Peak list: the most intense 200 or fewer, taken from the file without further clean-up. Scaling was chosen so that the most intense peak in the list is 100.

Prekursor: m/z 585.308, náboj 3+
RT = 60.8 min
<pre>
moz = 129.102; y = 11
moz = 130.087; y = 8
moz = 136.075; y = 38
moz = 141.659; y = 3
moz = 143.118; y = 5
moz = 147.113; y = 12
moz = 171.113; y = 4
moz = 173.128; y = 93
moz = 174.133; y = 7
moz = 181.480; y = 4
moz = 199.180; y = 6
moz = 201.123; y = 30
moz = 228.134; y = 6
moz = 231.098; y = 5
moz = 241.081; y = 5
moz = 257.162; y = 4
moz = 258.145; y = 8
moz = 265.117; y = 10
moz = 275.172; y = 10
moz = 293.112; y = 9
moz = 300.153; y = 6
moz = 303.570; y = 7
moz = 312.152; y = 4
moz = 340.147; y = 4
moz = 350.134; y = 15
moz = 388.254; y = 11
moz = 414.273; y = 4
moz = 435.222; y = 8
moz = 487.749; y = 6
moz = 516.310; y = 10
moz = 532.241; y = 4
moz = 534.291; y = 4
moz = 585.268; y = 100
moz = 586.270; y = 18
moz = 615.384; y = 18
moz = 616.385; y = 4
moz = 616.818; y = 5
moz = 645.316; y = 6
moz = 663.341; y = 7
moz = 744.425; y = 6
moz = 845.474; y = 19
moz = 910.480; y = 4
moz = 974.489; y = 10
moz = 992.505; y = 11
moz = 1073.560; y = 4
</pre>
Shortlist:
* SLYEGLVM(+15.99)TEVQIQK (99%)
Theoretical neutral mass: 1752.8968 Da
Intensity explained: 69%
Bonds covered: 10 of 14
Order not shown by the fragments: S1-L2, Y3-L6
Assigned peaks: 173.128 a2, 136.075 immonium Y, 201.123 b2, 845.474 y7, 615.384 y5, 350.134 internal YEG, 147.113 y1, 388.254 y3, 129.102 y1-H2O, 992.505 y8, 974.489 y8-H2O, 265.117 internal YE-CO, 275.172 y2, 516.310 y4, 293.112 internal YE, 258.145 y2-NH3, 130.087 y1-NH3, 174.133 a2 iso1, 663.341 b6, 487.749 y8-H2O^2, 744.425 y6, 300.153 internal EGL, 645.316 b6-H2O, 228.134 internal VQ, 231.098 internal TE, 143.118 internal GL-CO, 616.385 y5 iso1, 532.241 b5-H2O, 171.113 internal GL, 1073.560 y9-H2O, 257.162 y2-H2O

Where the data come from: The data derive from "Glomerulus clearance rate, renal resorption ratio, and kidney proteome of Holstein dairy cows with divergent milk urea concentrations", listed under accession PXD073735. Sampled organism(s): Bos taurus. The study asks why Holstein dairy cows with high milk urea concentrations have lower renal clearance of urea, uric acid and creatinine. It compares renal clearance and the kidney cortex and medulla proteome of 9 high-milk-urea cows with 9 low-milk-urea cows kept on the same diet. Peptides were produced with trypsin as the protease. Spectra were acquired on Q Exactive HF.